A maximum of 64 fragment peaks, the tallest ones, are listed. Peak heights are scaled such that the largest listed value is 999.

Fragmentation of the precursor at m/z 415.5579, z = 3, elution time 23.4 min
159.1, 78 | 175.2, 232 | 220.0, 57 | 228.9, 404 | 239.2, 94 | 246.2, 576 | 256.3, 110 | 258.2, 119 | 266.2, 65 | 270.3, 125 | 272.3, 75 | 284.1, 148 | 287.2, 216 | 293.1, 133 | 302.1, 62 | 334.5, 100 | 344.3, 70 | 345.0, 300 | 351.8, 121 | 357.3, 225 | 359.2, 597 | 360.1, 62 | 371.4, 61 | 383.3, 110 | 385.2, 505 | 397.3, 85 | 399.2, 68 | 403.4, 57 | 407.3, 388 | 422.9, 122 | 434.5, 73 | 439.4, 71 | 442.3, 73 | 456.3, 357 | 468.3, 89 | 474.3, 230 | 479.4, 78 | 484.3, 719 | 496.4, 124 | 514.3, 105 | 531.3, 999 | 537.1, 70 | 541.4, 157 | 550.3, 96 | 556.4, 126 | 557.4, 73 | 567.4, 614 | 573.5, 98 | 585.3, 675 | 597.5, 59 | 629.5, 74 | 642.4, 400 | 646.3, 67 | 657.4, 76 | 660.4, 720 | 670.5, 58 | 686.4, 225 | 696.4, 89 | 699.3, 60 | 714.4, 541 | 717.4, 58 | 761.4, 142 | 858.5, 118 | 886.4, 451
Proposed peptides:
1. VREVTED[Carbamidomethyl]IAR (prob. 90%)
Modifications: carbamidomethylation on D7
Molecular formula: C51H89N17O19
Calculated monoisotopic mass: 1243.6521 Da
Share of listed intensity explained: 60%
Observed mass: 1243.652 Da
Order not fixed by the main ion series: none
Identified fragments:
m/z 175.2: y1
m/z 246.2: y2
m/z 359.2: y3
m/z 531.3: y4
m/z 266.2: y4++
m/z 660.4: y5
m/z 761.4: y6
m/z 573.5: y9++
m/z 256.3: b2
m/z 385.2: b3
m/z 484.3: b4
m/z 585.3: b5
m/z 293.1: b5++
m/z 714.4: b6
m/z 886.4: b7
m/z 514.3: y4-NH3
m/z 239.2: b2-NH3
m/z 567.4: b5-H2O
m/z 357.3: a3
m/z 456.3: a4
m/z 360.1: y3 13C

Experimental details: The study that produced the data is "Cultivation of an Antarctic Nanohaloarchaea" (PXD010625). Proteins were proteolysed with trypsin. MS/MS acquired on Orbitrap Fusion Lumos. The fragment scans are low resolution (about ±0.5 m/z).